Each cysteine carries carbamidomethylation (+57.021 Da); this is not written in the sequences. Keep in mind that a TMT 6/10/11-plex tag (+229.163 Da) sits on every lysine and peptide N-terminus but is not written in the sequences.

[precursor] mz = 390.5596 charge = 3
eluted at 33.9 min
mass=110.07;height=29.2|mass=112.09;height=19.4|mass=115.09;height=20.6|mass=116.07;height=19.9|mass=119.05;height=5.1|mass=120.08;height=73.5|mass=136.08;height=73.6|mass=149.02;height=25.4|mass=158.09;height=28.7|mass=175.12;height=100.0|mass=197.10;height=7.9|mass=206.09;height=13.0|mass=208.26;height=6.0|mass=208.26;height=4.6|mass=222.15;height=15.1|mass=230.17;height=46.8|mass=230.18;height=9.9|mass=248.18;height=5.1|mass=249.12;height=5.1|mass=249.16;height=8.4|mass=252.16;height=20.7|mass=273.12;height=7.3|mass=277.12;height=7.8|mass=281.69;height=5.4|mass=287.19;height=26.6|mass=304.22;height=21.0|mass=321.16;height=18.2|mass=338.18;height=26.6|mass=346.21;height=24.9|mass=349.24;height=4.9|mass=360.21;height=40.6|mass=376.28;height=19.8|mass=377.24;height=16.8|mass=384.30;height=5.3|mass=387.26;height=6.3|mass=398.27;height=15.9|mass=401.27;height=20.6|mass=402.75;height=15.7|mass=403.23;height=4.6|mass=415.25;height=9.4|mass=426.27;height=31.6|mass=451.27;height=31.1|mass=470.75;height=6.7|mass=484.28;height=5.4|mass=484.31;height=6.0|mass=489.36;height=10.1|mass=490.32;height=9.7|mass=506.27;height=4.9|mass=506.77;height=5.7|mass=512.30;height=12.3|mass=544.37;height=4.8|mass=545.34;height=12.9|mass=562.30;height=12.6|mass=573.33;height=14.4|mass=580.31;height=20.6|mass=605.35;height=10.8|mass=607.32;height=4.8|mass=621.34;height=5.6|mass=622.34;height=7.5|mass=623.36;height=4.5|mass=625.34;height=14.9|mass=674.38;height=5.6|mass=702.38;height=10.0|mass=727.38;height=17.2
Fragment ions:
ion	m/z
Imm-R-NH3	112.09
Imm-F	120.08
Imm-Y	136.08
y1-NH3+	158.09
y1+	175.12
b2++	222.15
whole tag	230.17
int FE-CO	249.12
int FE	277.12
b1+	287.19
y2-NH3+	321.16
y2+	338.18
b4++	360.21
b2-NH3+	426.27
y3+	451.27
y4-H2O+	562.30
b3-NH3+	573.33
y4+	580.31
b4-NH3+	702.38
y5+	727.38
ID: GRFELYR [0.99]
Modifications: only the fixed ones; Molecular formula: C51[13C]4H85N14[15N]O13; Theoretical neutral mass: 1168.6556 Da; Precursor error: +1.2 ppm; Backbone bonds with an ion: 6 of 6; Protein match: Protein kinase C delta type (PRKCD, Q05655); Taxon: Homo sapiens; Precursor neutral mass: 1168.657 Da; Order not fixed by the main ion series: none

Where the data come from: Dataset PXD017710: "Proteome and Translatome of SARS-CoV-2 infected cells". Organism(s): Homo sapiens. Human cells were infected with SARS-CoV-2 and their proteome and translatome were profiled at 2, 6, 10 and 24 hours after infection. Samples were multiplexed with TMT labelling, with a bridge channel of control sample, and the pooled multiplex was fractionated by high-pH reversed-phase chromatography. Sample details: run type: fraction series; material: cells; fraction: 5. Cleaved with trypsin. Instrument: Q Exactive HF, HCD.